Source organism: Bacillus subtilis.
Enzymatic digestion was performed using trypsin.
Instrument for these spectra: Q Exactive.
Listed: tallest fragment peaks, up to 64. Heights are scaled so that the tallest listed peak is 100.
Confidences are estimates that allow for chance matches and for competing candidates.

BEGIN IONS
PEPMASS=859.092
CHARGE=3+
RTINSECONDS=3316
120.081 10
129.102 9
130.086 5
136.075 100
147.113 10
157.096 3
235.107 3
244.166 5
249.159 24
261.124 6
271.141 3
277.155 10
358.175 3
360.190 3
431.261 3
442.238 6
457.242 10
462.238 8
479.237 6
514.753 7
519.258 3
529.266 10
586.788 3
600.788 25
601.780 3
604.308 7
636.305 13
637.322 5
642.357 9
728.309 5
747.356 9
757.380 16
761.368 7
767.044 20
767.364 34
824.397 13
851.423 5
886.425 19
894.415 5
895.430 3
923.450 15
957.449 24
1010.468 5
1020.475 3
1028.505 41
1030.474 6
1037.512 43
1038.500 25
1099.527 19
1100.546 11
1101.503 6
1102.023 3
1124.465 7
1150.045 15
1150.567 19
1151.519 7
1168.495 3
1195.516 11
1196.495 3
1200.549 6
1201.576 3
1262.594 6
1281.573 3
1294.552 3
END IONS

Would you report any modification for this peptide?
Negative.

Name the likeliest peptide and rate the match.
YLPPYVFYGVNYAAAEDISHSAK, 0.99

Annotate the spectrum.
147.113 y1+, 442.238 y4+, 529.266 y5+, 642.357 y6+, 757.380 y7+, 886.425 y8+, 957.449 y9+, 479.237 y9++, 1028.505 y10+, 514.753 y10++, 1099.527 y11+, 1262.594 y12+, 1150.045 y21++, 277.155 b2+, 1100.546 b9+, 129.102 y1-H2O+, 130.086 y1-NH3+, 249.159 a2+, 157.096 int. GV, 235.107 int. YA, 261.124 int. PY, 271.141 int. GVN, 358.175 int. PPY, 360.190 int. PYV, 457.242 int. PPYV, 604.308 int. PPYVF, 120.081 imm(F), 136.075 imm(Y)

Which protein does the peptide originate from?
General stress protein 14 (ywrO, P80871), residues 142 to 164.

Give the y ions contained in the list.
y1, y4, y5, y6, y7, y8, y9, y10, y11, y12 and y21.

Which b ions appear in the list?
b2 and b9.